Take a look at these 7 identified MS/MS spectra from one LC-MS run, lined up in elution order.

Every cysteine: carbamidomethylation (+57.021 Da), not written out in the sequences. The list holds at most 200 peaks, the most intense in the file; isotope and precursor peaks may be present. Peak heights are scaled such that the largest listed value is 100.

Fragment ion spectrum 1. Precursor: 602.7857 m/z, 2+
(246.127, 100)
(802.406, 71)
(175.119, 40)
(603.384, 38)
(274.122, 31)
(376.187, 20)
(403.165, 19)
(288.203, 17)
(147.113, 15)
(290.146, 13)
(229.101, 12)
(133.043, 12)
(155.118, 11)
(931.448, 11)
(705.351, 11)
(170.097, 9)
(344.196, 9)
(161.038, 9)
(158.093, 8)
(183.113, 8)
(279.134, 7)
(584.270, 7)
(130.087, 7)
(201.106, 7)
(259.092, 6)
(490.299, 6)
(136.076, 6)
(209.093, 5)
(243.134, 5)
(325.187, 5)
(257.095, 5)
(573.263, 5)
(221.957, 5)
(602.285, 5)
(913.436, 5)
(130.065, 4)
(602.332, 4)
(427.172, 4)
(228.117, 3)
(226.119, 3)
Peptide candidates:
- CLEPGGSSELR	99%
Mods: only the fixed ones
Calculated monoisotopic mass: 1203.5554 Da
From protein: Aminopeptidase B (RNPEP, F6Y2D5)
Neutral mass: 1203.557 Da
Fragment matches: 133.043 a1; 158.093 y1-NH3; 175.119 y1; 243.134 int(LE); 246.127 a2; 274.122 b2; 288.203 y2; 403.165 b3; 705.351 y7; 802.406 y8; 913.436 y9-H2O; 931.448 y9

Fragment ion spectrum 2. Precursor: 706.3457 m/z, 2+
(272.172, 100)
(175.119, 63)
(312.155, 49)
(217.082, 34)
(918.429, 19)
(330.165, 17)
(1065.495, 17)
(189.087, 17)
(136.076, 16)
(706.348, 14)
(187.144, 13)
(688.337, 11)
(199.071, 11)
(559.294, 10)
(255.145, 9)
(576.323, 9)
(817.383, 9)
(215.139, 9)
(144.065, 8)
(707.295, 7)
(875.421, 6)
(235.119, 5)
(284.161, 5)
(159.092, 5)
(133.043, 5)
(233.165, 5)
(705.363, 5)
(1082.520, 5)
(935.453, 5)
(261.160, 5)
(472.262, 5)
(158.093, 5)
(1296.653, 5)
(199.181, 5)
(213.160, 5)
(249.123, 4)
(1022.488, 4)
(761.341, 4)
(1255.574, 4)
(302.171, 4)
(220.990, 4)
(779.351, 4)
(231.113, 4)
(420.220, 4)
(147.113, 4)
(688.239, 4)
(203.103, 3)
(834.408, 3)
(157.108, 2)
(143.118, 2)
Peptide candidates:
- DTLFTEESGTRR	99%
Mods: none
Calculated monoisotopic mass: 1410.6739 Da
From protein: Collagen alpha-1(XIV) chain (COL14A1, A0A9L0RD15)
Neutral mass: 1410.677 Da
Fragment matches: 157.108 y1-H2O; 158.093 y1-NH3; 175.119 y1; 187.144 int(TL-CO); 189.087 a2; 199.071 b2-H2O; 215.139 int(TL); 217.082 b2; 231.113 int(FT-H2O); 233.165 int(LF-CO); 249.123 int(FT); 261.160 int(LF); 302.171 a3; 312.155 b3-H2O; 330.165 b3; 472.262 y4-NH3; 559.294 y5-NH3; 576.323 y5; 688.337 y6-NH3; 706.348 prec²⁺; 817.383 y7-NH3; 834.408 y7; 918.429 y8-NH3; 935.453 y8; 1065.495 y9-NH3; 1082.520 y9; 1296.653 y11

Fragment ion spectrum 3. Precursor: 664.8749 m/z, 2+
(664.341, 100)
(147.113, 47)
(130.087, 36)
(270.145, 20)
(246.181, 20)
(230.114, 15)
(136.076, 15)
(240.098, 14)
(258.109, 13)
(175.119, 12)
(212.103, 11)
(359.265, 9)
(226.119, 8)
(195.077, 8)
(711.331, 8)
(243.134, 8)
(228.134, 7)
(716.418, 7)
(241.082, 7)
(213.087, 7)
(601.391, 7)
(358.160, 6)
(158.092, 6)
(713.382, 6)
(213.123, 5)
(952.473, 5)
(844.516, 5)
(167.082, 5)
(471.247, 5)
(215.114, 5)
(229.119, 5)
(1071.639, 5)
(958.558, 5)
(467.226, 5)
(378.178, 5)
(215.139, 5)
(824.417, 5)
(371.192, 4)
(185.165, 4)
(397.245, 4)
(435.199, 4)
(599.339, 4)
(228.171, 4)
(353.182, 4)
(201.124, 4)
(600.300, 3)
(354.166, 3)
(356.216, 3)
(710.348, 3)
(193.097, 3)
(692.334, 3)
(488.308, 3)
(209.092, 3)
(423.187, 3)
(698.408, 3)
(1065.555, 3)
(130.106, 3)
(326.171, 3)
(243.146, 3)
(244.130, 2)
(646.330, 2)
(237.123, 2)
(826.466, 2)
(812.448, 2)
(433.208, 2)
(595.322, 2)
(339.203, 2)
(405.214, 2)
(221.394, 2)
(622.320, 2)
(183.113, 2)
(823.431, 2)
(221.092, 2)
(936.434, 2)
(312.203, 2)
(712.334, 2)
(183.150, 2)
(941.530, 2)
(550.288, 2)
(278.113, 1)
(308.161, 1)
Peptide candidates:
- QELNKDLELVK	99%
Mods: none
Calculated monoisotopic mass: 1327.7347 Da
From protein: Apolipoprotein A-I (APOA1, A0A9L0RR06)
Neutral mass: 1327.735 Da
Fragment matches: 130.087 y1-NH3; 147.113 y1; 201.124 int(DL-CO); 215.139 int(EL-CO); 228.134 int(LN); 228.171 y2-H2O; 229.119 int(DL); 230.114 a2; 240.098 b2-H2O; 241.082 b2-NH3; 243.134 int(EL); 243.146 int(NK); 244.130 int(KD); 246.181 y2; 258.109 b2; 353.182 b3-H2O; 354.166 b3-NH3; 356.216 int(LEL); 358.160 int(DLE); 359.265 y3; 371.192 b3; 467.226 b4-H2O; 471.247 int(DLEL); 488.308 y4; 595.322 b5-H2O; 601.391 y5; 698.408 y6-H2O; 710.348 b6-H2O; 711.331 b6-NH3; 712.334 b6-NH3 iso1; 716.418 y6; 823.431 b7-H2O; 824.417 b7-NH3; 844.516 y7; 941.530 y8-NH3; 952.473 b8-H2O; 958.558 y8; 1065.555 b9-H2O; 1071.639 y9

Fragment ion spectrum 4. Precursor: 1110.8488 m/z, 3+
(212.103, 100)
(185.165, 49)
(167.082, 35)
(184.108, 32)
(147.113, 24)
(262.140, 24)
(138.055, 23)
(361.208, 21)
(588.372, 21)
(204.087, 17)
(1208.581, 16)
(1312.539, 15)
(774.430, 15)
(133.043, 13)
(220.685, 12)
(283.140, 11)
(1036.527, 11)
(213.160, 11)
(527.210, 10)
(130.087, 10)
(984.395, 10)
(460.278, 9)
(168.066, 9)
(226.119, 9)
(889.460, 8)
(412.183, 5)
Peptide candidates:
- LVPNPGQEDADRDGVGDVCQGDFDADKVVDK	90%
Mods: only the fixed ones
Calculated monoisotopic mass: 3329.5106 Da
From protein: Cartilage oligomeric matrix protein (COMP, F6U3D3)
Neutral mass: 3329.525 Da
Fragment matches: 130.087 y1-NH3; 133.043 immonium C(cam); 147.113 y1; 184.108 int(PN-CO); 185.165 a2; 212.103 int(PN); 213.160 b2; 262.140 y2; 283.140 int(PGQ); 361.208 y3; 412.183 int(PGQE); 460.278 y4; 527.210 int(PGQED); 588.372 y5; 774.430 y7; 889.460 y8; 1036.527 y9; 1208.581 y11

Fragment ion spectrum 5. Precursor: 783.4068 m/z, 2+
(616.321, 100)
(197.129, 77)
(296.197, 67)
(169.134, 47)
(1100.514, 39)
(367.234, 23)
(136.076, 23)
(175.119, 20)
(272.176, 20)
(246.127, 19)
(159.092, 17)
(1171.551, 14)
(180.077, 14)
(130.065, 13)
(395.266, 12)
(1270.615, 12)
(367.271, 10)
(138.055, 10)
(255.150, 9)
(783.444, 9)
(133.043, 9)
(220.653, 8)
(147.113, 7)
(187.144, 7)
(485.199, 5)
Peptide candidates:
- VPVVAPNTGDPWTGR	90%
Mods: none
Calculated monoisotopic mass: 1564.7998 Da
From protein: E3 ubiquitin-protein ligase CBL (CBL, A0A9L0RL05)
Neutral mass: 1564.799 Da
Fragment matches: 159.092 immonium W; 169.134 a2; 175.119 y1; 197.129 b2; 296.197 b3; 367.234 int(PVVA); 367.271 a4; 395.266 b4; 485.199 int(PNTGD); 616.321 y5; 1100.514 y10; 1171.551 y11; 1270.615 y12

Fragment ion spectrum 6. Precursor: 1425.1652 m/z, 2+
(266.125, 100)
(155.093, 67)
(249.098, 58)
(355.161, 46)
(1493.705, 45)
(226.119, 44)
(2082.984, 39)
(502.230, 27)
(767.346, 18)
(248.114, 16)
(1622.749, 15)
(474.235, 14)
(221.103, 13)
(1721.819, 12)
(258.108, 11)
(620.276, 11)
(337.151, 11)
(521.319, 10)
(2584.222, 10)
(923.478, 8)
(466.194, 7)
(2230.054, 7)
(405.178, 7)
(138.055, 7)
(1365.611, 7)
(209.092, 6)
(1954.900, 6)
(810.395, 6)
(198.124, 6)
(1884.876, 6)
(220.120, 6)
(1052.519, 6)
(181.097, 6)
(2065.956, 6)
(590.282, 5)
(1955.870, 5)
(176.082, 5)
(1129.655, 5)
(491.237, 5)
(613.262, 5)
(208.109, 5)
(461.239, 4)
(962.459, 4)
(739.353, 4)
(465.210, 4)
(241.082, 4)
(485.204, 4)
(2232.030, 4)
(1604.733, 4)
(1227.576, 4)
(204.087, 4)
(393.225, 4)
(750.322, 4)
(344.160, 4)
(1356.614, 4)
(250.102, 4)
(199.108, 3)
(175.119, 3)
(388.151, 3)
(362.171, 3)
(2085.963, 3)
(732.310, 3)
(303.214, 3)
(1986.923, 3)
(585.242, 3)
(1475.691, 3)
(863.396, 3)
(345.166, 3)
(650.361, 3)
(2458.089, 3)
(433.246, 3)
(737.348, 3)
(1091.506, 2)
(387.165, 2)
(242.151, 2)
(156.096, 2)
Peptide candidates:
- HQPQEFPTYVEPTNEEICEAFRK	99%
Mods: only the fixed ones
Calculated monoisotopic mass: 2848.3126 Da
From protein: Vitamin D-binding protein (GC, F6T0P6)
Neutral mass: 2848.316 Da
Fragment matches: 181.097 int(PT-H2O); 198.124 int(QP-CO); 199.108 int(PT); 226.119 int(QP); 248.114 b2-H2O; 249.098 b2-NH3; 250.102 b2-NH3 iso1; 258.108 int(QE); 266.125 b2; 303.214 y2; 337.151 int(PQE-H2O); 344.160 int(PTY-H2O); 355.161 int(PQE); 362.171 int(PTY); 387.165 int(QEF-H2O); 405.178 int(QEF); 461.239 int(PTYV); 491.237 b4; 502.230 int(PQEF); 521.319 y4; 590.282 int(PTYVE); 620.276 b5; 650.361 y5; 739.353 a6; 750.322 b6-NH3; 767.346 b6; 810.395 y6; 923.478 y7; 1052.519 y8; 1227.576 b10; 1356.614 b11; 1475.691 y12-H2O; 1493.705 y12; 1604.733 y13-H2O; 1622.749 y13; 1721.819 y14; 1884.876 y15; 2065.956 y17-NH3; 2082.984 y17; 2230.054 y18; 2584.222 y21

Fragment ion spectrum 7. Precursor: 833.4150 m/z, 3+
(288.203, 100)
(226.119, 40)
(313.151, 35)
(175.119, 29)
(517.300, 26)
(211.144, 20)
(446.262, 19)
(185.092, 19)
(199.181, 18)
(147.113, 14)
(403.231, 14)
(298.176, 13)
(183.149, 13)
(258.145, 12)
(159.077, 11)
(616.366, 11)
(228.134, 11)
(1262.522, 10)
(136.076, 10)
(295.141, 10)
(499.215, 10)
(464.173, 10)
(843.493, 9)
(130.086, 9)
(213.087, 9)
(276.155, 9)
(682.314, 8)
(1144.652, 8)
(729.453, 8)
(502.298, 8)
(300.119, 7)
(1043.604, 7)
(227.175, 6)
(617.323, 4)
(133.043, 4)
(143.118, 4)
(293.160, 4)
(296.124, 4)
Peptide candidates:
- DAPQSPGTGGPACSATSLNLVAGLEK	90%
Mods: only the fixed ones
Calculated monoisotopic mass: 2497.2119 Da
From protein: Serine/threonine-protein kinase N1 (PKN1, A0A3Q2IB27)
Neutral mass: 2497.223 Da
Fragment matches: 130.086 y1-NH3; 133.043 immonium C(cam); 147.113 y1; 159.077 a2; 226.119 int(GPA); 228.134 int(VAG); 258.145 y2-H2O; 276.155 y2; 295.141 int(PQS-H2O); 313.151 int(PQS); 446.262 y4; 499.215 b5; 517.300 y5; 616.366 y6; 729.453 y7; 843.493 y8; 1043.604 y10; 1144.652 y11

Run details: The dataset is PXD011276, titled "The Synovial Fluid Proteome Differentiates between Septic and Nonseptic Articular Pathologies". organism=Equus caballus. The study profiles the equine synovial fluid proteome to find protein markers that separate septic from non-septic joint disease, and osteoarthritis from osteochondrosis. Synovial fluid from clinically diagnosed horses and from healthy abattoir joints was compared by label-free quantitative proteomics. The runs here cover the healthy, osteoarthritis and osteochondrosis groups. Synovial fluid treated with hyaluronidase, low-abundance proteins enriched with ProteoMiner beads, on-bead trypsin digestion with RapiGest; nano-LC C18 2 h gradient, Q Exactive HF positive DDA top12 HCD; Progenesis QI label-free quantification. Sample details: material: synovial fluid; health: healthy; collection: post mortem, abattoir; extract: ProteoMiner low-abundance protein enrichment, on-bead tryptic digest. Protease for the digest: trypsin.